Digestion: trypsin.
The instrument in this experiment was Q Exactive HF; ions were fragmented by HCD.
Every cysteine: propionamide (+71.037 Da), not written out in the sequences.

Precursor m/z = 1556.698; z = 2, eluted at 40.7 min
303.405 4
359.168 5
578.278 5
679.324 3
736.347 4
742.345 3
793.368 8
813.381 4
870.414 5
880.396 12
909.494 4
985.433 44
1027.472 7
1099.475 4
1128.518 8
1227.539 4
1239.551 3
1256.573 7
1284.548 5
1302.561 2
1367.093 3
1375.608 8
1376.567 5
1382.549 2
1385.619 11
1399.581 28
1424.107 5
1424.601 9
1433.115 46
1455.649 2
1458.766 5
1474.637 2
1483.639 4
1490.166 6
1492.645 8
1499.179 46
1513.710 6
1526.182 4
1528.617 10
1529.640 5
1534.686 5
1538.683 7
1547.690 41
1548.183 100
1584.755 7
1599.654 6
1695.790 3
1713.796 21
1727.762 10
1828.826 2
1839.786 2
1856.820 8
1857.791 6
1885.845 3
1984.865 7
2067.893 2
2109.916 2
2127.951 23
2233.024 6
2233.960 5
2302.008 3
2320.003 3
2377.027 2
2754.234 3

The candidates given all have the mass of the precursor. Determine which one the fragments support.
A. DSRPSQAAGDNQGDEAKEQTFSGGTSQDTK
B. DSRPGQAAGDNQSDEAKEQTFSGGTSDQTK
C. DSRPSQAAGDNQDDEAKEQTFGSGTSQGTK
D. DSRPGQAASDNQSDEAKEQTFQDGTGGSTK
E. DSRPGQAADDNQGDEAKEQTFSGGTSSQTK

Select A (DSRPSQAAGDNQGDEAKEQTFSGGTSQDTK).

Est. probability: 0.99
Annotation: {"b_3+": 359.168, "y_5+": 578.278, "y_6+": 679.324, "y_7+": 736.347, "b_7+": 742.345, "y_8+": 793.368, "b_8+": 813.381, "b_9+": 870.414, "y_9+": 880.396, "b_10+": 985.433, "y_10+": 1027.472, "b_11+": 1099.475, "y_11+": 1128.518, "b_12+": 1227.539, "y_12-NH3+": 1239.551, "y_12+": 1256.573, "b_13+": 1284.548, "b_26-H2O++": 1302.561, "b_27-NH3++": 1367.093, "b_27++": 1375.608, "b_14-NH3+": 1382.549, "y_13+": 1385.619, "b_14+": 1399.581, "b_28-H2O++": 1424.107, "b_28-NH3++": 1424.601, "b_28++": 1433.115, "y_28++": 1455.649, "b_29-H2O++": 1474.637, "b_29++": 1483.639, "y_29-H2O++": 1490.166, "y_29++": 1499.179, "y_14+": 1513.710, "b_15+": 1528.617, "parent-H2O++": 1547.690, "parent-NH3++": 1548.183, "y_15+": 1584.755, "b_16+": 1599.654, "y_16-H2O+": 1695.790, "y_16+": 1713.796, "b_17+": 1727.762, "y_17+": 1828.826, "b_18-NH3+": 1839.786, "b_18+": 1856.820, "y_18+": 1885.845, "b_19+": 1984.865, "b_20-H2O+": 2067.893, "y_20-H2O+": 2109.916, "y_20+": 2127.951, "b_22-H2O+": 2302.008, "b_22+": 2320.003, "b_23+": 2377.027, "y_27+": 2754.234}